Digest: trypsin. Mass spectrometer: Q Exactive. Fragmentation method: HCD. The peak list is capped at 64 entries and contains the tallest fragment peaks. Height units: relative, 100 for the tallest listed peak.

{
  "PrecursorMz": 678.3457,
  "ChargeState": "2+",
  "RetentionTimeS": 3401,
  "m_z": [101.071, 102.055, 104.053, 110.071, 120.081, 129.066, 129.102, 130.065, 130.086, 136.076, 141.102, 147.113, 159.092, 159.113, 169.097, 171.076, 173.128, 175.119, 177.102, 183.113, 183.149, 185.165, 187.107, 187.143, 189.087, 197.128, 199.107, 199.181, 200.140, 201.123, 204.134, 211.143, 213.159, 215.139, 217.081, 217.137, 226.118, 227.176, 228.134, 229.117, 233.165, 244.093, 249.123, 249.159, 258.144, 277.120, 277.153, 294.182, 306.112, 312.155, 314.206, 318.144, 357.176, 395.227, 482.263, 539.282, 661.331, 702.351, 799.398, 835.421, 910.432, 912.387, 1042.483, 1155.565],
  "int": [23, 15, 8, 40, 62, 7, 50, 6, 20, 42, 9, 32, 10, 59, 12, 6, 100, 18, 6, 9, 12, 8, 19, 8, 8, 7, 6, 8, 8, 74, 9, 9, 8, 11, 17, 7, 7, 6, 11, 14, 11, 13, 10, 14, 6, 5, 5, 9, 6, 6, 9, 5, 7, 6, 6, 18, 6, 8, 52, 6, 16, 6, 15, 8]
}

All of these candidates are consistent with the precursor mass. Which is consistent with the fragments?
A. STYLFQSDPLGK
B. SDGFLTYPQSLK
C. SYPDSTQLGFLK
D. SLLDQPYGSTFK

Option D.

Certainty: 0.99
Peak assignments: 173.128 is a2, 201.123 is b2, 120.081 is imm(F), 799.398 is y7, 129.102 is y1-H2O, 136.076 is imm(Y), 147.113 is y1, 101.071 is imm(Q), 130.086 is y1-NH3, 539.282 is y5, 910.432 is y8-NH3, 1042.483 is y9, 229.117 is LD internal, 244.093 is DQ internal, 249.123 is TF internal, 314.206 is b3, 183.113 is b2-H2O, 294.182 is y2, 199.181 is LL-CO internal, 702.351 is y6, 189.087 is ST internal, 1155.565 is y10, 357.176 is LDQ internal, 226.118 is QP internal, 395.227 is y3, 482.263 is y4, 227.176 is LL internal, 171.076 is ST-H2O internal, 277.153 is y2-NH3, 318.144 is PYG internal